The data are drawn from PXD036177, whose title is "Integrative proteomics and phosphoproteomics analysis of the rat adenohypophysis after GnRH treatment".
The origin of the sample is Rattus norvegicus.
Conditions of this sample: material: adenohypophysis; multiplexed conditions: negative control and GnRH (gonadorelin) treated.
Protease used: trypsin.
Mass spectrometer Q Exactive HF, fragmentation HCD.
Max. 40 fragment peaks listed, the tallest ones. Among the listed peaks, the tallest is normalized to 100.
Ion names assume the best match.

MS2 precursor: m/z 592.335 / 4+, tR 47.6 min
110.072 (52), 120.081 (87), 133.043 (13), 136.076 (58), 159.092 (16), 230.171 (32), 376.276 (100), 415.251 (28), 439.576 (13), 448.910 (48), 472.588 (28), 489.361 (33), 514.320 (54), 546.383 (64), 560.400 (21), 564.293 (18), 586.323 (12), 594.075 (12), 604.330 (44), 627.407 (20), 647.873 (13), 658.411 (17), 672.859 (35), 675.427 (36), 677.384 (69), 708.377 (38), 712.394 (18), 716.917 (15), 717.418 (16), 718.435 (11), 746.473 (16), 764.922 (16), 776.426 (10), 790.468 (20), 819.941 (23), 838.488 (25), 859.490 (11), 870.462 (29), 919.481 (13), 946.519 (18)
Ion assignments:
376.276  y1 +K[+229.1629]
489.361  y2 +L
546.383  y3 +G
675.427  y4 +E
838.488  y5 +Y
712.394  y10++
776.426  y11++ +Q
819.941  y12++ +S
870.462  y13++ +T
415.251  b2 +[+229.1629]-GQ
514.320  b3 +V
627.407  b4 +L
672.859  b10++
708.377  b11++ +A
764.922  b12++ +L
110.072  immonium H
136.076  immonium Y
230.171  intact tag
Peptide: [+229.1629]-GQVLTSQELHALYEGLK[+229.1629] with a sodium ion in place of a proton (+21.982 Da); the site is not settled
Chance of being right: 0.90
Observed mass: 2365.311 Da